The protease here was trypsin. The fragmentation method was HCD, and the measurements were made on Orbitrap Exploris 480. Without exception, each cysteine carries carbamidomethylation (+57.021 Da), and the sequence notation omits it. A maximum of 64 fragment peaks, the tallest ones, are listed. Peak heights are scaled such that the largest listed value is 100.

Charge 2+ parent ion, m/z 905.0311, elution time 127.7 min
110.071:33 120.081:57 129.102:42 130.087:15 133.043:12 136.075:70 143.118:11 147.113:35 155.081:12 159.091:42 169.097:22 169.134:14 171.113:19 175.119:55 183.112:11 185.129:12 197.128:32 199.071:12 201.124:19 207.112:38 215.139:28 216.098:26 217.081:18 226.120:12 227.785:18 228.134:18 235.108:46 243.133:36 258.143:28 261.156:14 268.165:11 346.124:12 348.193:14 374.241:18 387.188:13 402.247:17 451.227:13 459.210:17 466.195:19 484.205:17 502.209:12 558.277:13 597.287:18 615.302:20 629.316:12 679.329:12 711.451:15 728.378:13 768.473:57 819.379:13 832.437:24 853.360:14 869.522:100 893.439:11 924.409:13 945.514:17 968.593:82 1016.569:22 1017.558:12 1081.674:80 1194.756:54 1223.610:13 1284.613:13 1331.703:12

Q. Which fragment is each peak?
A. 175.119 y1 | 215.139 a2 | 243.133 b2 | 258.143 internal SGL | 268.165 internal GPL | 402.247 y3 | 484.205 b5-H2O | 502.209 b5 | 597.287 b6-H2O | 615.302 b6 | 711.451 y6 | 728.378 b7 | 768.473 y7 | 869.522 y8 | 968.593 y9 | 1081.674 y10 | 1194.756 y11

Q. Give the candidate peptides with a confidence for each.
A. Q(+0.98)LDSGLLLVTGPLVINR 99%

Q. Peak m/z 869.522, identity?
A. m/z: 869.522 | Ion: y8 | Description: the last 8 residues (TGPLVINR), charge 1+

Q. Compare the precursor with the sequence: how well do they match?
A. Calc. m/z 905.0277, error +3.8 ppm.

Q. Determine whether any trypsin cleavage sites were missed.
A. Zero missed sites.